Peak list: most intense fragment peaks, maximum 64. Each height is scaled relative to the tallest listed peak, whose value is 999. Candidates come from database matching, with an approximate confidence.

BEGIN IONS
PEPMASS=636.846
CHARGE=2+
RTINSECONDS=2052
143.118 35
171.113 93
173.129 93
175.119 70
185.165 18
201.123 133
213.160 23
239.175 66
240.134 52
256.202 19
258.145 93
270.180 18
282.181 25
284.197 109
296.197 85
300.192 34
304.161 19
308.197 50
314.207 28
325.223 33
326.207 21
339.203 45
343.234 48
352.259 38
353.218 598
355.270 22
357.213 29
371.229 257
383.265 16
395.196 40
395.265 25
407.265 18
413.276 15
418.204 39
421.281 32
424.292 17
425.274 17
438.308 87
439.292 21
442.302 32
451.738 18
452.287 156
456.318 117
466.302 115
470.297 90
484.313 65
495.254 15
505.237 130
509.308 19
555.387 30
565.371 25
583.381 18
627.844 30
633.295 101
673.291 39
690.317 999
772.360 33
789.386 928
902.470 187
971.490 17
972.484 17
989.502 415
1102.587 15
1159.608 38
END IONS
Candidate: LGISIVGQSNER
How sure: 0.99
Modified residues: none; Formula: C53H93N17O19; Calculated monoisotopic mass: 1271.6834 Da; Matched intensity: 87%; Bonds covered: 11 of 11; Observed mass: 1271.677 Da; Cleavage: one end was not made by the enzyme; Stretches of unproven order: none
Fragment ions: 143.12 [a2], 171.11 [b2], 173.13 [internal-IS-CO], 175.12 [y1], 185.17 [internal-IV-CO], 201.12 [internal-IS], 213.16 [internal-IV], 240.13 [internal-GIS-H2O], 256.20 [a3], 258.15 [internal-GIS], 270.18 [internal-IVG], 282.18 [internal-SIV-H2O], 284.20 [b3], 296.20 [internal-ISI-H2O], 300.19 [internal-SIV], 304.16 [y2], 314.21 [internal-ISI], 343.23 [a4], 353.22 [b4-H2O], 357.21 [internal-SIVG], 371.23 [b4], 395.20 [y7++], 413.28 [internal-ISIV], 418.20 [y3], 451.74 [y8++], 456.32 [a5], 466.30 [b5-H2O], 484.31 [b5], 495.25 [y9++], 505.24 [y4], 555.39 [a6], 565.37 [b6-H2O], 583.38 [b6], 627.84 [precursor-H2O++], 633.30 [y5], 673.29 [y6-NH3], 690.32 [y6], 772.36 [y7-NH3], 789.39 [y7], 902.47 [y8], 971.49 [y9-H2O], 972.48 [y9-NH3], 989.50 [y9], 1102.59 [y10], 1159.61 [y11]

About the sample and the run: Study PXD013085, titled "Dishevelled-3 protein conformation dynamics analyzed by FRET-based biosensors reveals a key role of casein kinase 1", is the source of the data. The sample is from Homo sapiens. Sample details: strain: HEK293; material: immunoprecipitated FLAG-DVL3 gel band from cells; genotype: FLAG-DVL3 overexpression; extract: in-gel trypsin/chymotrypsin digest, unenriched; method: nanoLC-MS/MS DDA HCD, 65 min gradient. The protein sample was treated with trypsin for digestion. The peptide ions were fragmented by HCD.